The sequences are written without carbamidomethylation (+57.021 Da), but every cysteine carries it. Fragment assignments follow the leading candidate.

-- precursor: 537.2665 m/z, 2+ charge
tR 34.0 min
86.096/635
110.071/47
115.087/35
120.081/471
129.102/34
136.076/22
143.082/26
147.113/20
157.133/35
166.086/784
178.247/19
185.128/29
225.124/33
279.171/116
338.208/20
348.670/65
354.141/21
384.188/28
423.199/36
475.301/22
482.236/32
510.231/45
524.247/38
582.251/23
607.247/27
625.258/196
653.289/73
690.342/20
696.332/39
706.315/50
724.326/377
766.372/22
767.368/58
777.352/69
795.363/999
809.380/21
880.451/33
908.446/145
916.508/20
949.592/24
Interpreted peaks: y1 166.086; y2 279.171; b2 143.082; b5 510.231; b6 625.258; b7 724.326; b8 795.363; b9 908.446; b6-18 607.247; b7-18 706.315; b8-18 777.352; a2 115.087; a5 482.236; a7 696.332; a8 767.368; a9 880.451; internal AI-28 157.133; internal AI 185.128; internal THD 354.141; internal HDVA 423.199; Imm-L/I 86.096; Imm-H 110.071; Imm-F 120.081
Best match: AAETHDVAIF, probability 0.99
Elemental formula: C48H72N12O16
Precursor error: -0.4 ppm
Neutral mass: 1072.518 Da
Cleavage: one end was not made by the enzyme
Residues whose order the peaks leave open: E3-H5

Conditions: The sample was taken from Prevotella intermedia ATCC 25611 = DSM 20706. The sample: strain: ATCC 25611. Protein digestion was performed with trypsin. Data acquired on Orbitrap Fusion Lumos.